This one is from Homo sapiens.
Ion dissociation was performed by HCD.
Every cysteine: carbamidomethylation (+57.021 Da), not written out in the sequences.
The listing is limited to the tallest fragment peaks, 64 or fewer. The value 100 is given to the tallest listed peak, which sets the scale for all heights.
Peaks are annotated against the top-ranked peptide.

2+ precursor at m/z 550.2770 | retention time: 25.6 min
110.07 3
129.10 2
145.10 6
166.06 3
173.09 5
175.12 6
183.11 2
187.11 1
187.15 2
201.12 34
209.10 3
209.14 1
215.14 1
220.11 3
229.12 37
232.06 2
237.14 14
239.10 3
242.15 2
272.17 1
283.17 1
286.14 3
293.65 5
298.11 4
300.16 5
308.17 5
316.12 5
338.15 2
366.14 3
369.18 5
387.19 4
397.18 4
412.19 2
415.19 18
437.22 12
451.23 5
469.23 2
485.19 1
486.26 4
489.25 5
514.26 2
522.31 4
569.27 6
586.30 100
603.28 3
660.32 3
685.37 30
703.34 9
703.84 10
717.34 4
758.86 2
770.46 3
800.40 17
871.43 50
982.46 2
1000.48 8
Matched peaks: 175.12 -> y1; 489.25 -> y4; 586.30 -> y5; 293.65 -> y5++; 685.37 -> y6; 800.40 -> y7; 871.43 -> y8; 1000.48 -> y9; 229.12 -> b2; 300.16 -> b3; 415.19 -> b4; 514.26 -> b5; 569.27 -> y5-NH3; 982.46 -> y9-H2O; 397.18 -> b4-H2O; 201.12 -> a2; 387.19 -> a4; 486.26 -> a5; 286.14 -> ADV internal; 298.11 -> EAD-H2O internal; 316.12 -> EAD internal; 369.18 -> DVPG internal; 412.19 -> PGQE internal
Top candidate: VEADVPGQER, 99%
Chemical formula: C45H74N14O18
Monoisotopic mass: 1098.5306 Da
Mass error: +8.1 ppm
Matched intensity: 75%
Cleavages seen: 7 of 9
Species: Homo sapiens
Order taken from the database: G7-E9